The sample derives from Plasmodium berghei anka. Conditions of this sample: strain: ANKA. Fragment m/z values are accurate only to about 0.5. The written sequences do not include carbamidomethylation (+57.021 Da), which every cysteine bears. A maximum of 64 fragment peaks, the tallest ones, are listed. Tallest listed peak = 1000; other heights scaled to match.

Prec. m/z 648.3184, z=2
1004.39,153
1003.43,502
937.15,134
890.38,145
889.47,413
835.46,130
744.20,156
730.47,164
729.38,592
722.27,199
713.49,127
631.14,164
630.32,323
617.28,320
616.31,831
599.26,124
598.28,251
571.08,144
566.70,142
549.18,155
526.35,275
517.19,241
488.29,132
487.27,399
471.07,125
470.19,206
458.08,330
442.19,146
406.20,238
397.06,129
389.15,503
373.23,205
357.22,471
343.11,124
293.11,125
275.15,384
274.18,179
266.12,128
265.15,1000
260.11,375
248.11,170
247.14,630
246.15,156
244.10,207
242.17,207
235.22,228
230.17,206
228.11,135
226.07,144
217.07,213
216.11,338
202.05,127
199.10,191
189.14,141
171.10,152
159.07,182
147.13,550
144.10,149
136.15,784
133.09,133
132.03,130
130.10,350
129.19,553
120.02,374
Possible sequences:
* EYNCIENIIK (99%)
Mods: only the fixed ones | Molecular formula: C56H90N14O19S | Monoisotopic mass: 1294.6227 Da | Precursor error: -0.4 ppm | Backbone bonds with an ion: 8 of 9 | Source protein: Flap endonuclease 1 (FEN1, Q4Z015) | Position in protein: 265-274 | Protein's organism: Plasmodium berghei | Residues the ladder does not order: E1-Y2
Assigned peaks: y1 = 147.13 | y2 = 260.11 | y3 = 373.23 | y4 = 487.27 | y5 = 616.31 | y6 = 729.38 | y7 = 889.47 | y8 = 1003.43 | b2 = 293.11 | y2-H2O = 242.17 | y5-H2O = 598.28 | b3-H2O = 389.15 | b4-H2O = 549.18 | a2 = 265.15 | Y immonium = 136.15 | y4 isotope = 488.29 | y5 isotope = 617.28 | y6 isotope = 730.47 | y7 isotope = 890.38 | y8 isotope = 1004.39